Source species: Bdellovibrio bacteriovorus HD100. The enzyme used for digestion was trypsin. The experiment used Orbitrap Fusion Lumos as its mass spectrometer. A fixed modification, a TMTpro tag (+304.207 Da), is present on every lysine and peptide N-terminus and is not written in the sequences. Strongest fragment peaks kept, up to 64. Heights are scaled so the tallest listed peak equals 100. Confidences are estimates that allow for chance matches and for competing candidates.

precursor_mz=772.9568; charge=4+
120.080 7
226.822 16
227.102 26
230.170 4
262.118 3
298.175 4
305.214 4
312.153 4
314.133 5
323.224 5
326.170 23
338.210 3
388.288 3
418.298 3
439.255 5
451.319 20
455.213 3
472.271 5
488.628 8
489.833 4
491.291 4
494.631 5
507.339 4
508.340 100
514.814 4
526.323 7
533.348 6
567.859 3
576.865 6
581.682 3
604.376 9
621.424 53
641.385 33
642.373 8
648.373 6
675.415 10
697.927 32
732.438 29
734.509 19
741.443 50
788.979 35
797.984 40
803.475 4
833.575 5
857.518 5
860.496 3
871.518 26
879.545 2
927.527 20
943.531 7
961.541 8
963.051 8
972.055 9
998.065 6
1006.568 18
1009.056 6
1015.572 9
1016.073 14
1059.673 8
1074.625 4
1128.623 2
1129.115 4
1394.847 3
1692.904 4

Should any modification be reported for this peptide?
The answer is no.

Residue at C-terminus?
K, that is, lysine.

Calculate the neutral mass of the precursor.
3087.798 Da, the result of (m/z minus 1.00728) times 4.

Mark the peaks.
[(451.32, "y1"), (508.34, "y2"), (621.42, "y3"), (734.51, "y4"), (833.58, "y5"), (1059.67, "y7"), (418.30, "b1"), (489.83, "b4^2+"), (533.35, "b5^2+"), (576.87, "b6^2+"), (641.39, "b7^2+"), (1394.85, "b8"), (697.93, "b8^2+"), (741.44, "b9^2+"), (797.98, "b10^2+"), (871.52, "b11^2+"), (972.06, "b13^2+"), (1015.57, "b14^2+"), (1128.62, "b16^2+"), (567.86, "b6-H2O^2+"), (732.44, "b9-H2O^2+"), (788.98, "b10-H2O^2+"), (963.05, "b13-H2O^2+"), (1006.57, "b14-H2O^2+"), (227.10, "internal PE"), (262.12, "internal FN"), (314.13, "internal SPE"), (326.17, "internal PEV"), (439.26, "internal PEVI"), (120.08, "immonium F"), (305.21, "tag ion"), (1016.07, "b14^2+ 13C"), (1129.12, "b16^2+ 13C")]

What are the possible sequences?
LKGASSEISLFNSSPEVILGK
Chance of being right: 99%

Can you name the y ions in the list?
y1, y2, y3, y4, y5 and y7.

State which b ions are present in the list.
b1, b4, b5, b6, b7, b8, b9, b10, b11, b13, b14 and b16.

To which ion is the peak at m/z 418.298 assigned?
The peak at m/z 418.298 is the ion b1, which here means the first residue (L), charge 1+.

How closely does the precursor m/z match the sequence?
The theoretical m/z is 772.9573, which gives an error of -0.7 ppm.